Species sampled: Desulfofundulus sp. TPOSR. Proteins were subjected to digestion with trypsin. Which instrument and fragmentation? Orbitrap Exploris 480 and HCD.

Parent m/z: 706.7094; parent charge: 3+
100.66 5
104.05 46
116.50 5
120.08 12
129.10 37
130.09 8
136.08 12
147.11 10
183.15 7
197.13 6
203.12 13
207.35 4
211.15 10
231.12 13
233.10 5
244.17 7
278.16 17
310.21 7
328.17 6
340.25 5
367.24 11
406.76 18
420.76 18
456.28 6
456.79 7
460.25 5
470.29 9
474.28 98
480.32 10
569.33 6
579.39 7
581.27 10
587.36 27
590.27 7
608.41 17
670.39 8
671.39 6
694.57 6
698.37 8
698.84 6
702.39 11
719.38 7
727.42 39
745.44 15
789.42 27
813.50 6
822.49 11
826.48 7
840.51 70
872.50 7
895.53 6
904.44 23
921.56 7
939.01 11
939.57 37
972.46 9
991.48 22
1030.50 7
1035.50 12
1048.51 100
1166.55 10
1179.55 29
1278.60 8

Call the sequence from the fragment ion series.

From precursor m/z 706.7094 and charge 3+, the neutral mass comes to 2117.106 Da.

Reading the y ions from the C-terminus, with water plus a proton (19.018) as the start:
y1 147.11: +128.09 = K
y2 278.16: +131.05 = M
y4 474.28: +196.12 = maybe P + V; order not shown
y5 587.36: +113.08 = L/I
y6 702.39: +115.03 = D
y7 789.42: +87.03 = S
y8 904.44: +115.02 = D
y9 991.48: +87.04 = S
y10 1048.51: +57.03 = G
y11 1179.55: +131.04 = M
The last y ion falls 938.56 short of MH+, which corresponds to a gap that this step does not resolve

For the b series, read from the N-terminus and start from a proton (1.007):
b2 233.10: +232.09 = maybe M + T; order not shown
b? 670.39: +437.29 = a gap that this step does not resolve
b? 727.42: +57.03 = G
b? 840.51: +113.09 = L/I
b? 939.57: +99.06 = V

Reading, N- to C-terminus: [232.09 Da][437.29 Da]GLVMGSDSDL[196.12 Da]MK (unresolved stretches are given as masses). L = Leu or Ile.

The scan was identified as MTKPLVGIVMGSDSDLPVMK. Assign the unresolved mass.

232.09: MT, 232.088 by calculation
437.29: KPLV, 437.300 by calculation
196.12: PV, 196.121 by calculation
Its calculated mass is 2117.093 Da, and the precursor gives 2117.106.

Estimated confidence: 99%
Fragment assignments:
147.11 → y1
278.16 → y2
474.28 → y4
587.36 → y5
702.39 → y6
789.42 → y7
904.44 → y8
991.48 → y9
1048.51 → y10
1179.55 → y11
590.27 → y11(2+)
1278.60 → y12
233.10 → b2
670.39 → b6
727.42 → b7
840.51 → b8
420.76 → b8(2+)
939.57 → b9
470.29 → b9(2+)
129.10 → y1-H2O
130.09 → y1-NH3
1030.50 → y10-H2O
581.27 → y11-H2O(2+)
822.49 → b8-H2O
921.56 → b9-H2O
183.15 → int PL-CO
197.13 → int PV
203.12 → int VM-CO
211.15 → int PL
231.12 → int VM
310.21 → int PLV
328.17 → int PVM
367.24 → int PLVG
480.32 → int PLVGI
579.39 → int PLVGIV
104.05 → Imm-M